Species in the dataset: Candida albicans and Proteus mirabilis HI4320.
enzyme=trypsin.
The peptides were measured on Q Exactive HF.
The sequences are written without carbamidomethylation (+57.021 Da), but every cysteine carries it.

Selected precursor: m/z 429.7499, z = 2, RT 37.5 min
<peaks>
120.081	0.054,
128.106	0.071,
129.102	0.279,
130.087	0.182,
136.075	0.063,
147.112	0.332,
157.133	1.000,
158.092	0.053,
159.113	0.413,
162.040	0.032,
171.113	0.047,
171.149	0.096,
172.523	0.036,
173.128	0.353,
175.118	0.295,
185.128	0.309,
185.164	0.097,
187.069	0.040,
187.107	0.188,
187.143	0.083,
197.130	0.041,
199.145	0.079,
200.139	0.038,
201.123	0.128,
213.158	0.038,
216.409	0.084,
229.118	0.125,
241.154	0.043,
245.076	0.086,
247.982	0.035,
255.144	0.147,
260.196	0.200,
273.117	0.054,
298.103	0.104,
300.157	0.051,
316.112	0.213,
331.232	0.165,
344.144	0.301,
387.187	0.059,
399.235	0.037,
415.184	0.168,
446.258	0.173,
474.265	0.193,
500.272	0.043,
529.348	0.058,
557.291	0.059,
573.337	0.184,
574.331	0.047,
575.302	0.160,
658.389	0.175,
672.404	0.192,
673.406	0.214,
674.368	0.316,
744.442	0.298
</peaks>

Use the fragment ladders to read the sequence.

Taking the precursor at m/z 429.7499 with its charge of 2+, we get a neutral mass of 857.485 Da.

y-ion series, C-terminus onward, starting at 19.018 (water plus a proton):
y1 147.112: +128.094 = K
y2 260.196: +113.084 = L/I
y3 331.232: +71.036 = A
y4 446.258: +115.026 = D
y5 575.302: +129.044 = E
y6 674.368: +99.066 = V
From the last y ion up to MH+: 184.12 = a gap that fits A + L/I (order open)

So far the sequence reads [gap 184.12]VEDALK, with masses in place of the unread parts. L is written for L/I.

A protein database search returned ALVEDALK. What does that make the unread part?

Gap 184.12 -> AL (184.121)
Peptide mass: 857.486 Da (calculated).

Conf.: 0.99
Fragment matches: 129.102 (y(1)-18), 130.087 (y(1)-17), 147.112 (y(1)), 157.133 (a(2)), 185.128 (b(2)), 260.196 (y(2)), 298.103 (int EDA-18), 300.157 (int DAL), 316.112 (int EDA), 331.232 (y(3)), 344.144 (int VED), 446.258 (y(4)), 557.291 (y(5)-18), 575.302 (y(5)), 674.368 (y(6))